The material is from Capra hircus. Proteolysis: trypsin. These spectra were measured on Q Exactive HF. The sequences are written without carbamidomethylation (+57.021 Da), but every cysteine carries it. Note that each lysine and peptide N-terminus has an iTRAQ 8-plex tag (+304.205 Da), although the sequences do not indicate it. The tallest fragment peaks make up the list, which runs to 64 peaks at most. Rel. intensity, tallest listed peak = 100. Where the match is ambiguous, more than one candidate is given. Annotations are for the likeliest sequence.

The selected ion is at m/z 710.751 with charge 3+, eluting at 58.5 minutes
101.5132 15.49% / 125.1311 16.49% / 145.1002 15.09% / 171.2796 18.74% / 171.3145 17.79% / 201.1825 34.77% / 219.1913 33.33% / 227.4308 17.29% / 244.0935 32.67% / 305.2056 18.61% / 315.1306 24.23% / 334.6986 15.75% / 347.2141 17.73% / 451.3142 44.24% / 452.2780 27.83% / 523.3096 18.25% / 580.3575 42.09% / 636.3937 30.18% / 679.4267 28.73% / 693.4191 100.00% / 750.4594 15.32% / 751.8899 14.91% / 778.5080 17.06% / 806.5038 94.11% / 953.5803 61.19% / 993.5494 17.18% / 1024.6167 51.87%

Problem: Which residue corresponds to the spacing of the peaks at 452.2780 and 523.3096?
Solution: The difference is 71.0316, which corresponds to alanine (A), residue mass 71.0371.

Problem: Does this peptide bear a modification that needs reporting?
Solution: Modifications to report: none.

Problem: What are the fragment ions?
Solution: [(244.0935, "int(NE)"), (315.1306, "int(NEA)"), (451.3142, "y(1)+"), (452.2780, "b(1)+"), (523.3096, "b(2)+"), (580.3575, "y(2)+"), (636.3937, "b(3)+"), (679.4267, "y(3)+"), (693.4191, "b(4)+"), (750.4594, "y(4)+"), (778.5080, "a(5)+"), (806.5038, "b(5)+"), (953.5803, "b(6)+"), (993.5494, "y(6)+"), (1024.6167, "b(7)+")]

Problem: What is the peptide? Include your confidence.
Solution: FALGIFAINEAVEK
ID confidence: 99%
Alternative assignments: none in contention

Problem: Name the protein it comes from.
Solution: Ras GTPase-activating-like protein IQGAP1 (A0A8C2SDX6), residues 662 to 675 (not unique: other genes encoding it, 8).

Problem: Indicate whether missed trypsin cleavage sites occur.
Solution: Missed cleavages: none.